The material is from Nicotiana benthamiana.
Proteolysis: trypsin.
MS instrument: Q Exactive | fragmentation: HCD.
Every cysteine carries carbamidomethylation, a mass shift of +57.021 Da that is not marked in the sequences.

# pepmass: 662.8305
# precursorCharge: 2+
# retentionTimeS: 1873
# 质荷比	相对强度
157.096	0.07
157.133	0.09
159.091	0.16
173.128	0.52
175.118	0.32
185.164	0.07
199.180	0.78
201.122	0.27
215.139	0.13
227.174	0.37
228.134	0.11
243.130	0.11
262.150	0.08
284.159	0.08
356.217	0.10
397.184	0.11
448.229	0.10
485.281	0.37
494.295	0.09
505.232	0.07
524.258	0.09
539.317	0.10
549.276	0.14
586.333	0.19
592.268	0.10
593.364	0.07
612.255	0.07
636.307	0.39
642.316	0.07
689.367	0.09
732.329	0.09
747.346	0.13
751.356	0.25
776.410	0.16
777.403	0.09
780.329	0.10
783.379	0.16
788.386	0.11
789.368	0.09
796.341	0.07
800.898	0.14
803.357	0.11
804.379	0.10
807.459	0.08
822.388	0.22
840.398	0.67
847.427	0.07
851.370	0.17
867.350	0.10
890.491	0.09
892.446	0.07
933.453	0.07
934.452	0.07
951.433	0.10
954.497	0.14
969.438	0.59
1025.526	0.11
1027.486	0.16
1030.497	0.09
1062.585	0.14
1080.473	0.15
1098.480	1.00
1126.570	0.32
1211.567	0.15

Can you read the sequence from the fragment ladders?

Precursor: m/z 662.8305; charge: 2+; neutral mass: 1323.646 Da.

y series, C-terminal end first, starting from the mass of water plus a proton (19.018):
y1 175.118: +156.100 = R
y2 262.150: +87.032 = S
y3 448.229: +186.079 = W
y4 549.276: +101.047 = T
y5 636.307: +87.031 = S
y6 783.379: +147.072 = F
y7 840.398: +57.019 = G
y8 969.438: +129.040 = E
y9 1098.480: +129.042 = E
y10 1211.567: +113.087 = L/I
MH+ exceeds the last y ion by 113.09, corresponding to L/I

Beginning at a proton (1.007), read the b ions from the N-terminus:
b2 227.174: +226.167 = perhaps L/I + L/I
b3 356.217: +129.043 = E

The peptide comes out as LLEEGFSTWSR, calculated mass 1323.646 Da. Note that the steps do not separate L from I.

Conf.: secure, 99%
Marked peaks: 175.118 = y1, 262.150 = y2, 448.229 = y3, 549.276 = y4, 636.307 = y5, 783.379 = y6, 840.398 = y7, 969.438 = y8, 1098.480 = y9, 1211.567 = y10, 227.174 = b2, 356.217 = b3, 822.388 = y7-18, 951.433 = y8-18, 1080.473 = y9-18, 199.180 = a2, 159.091 = Imm-W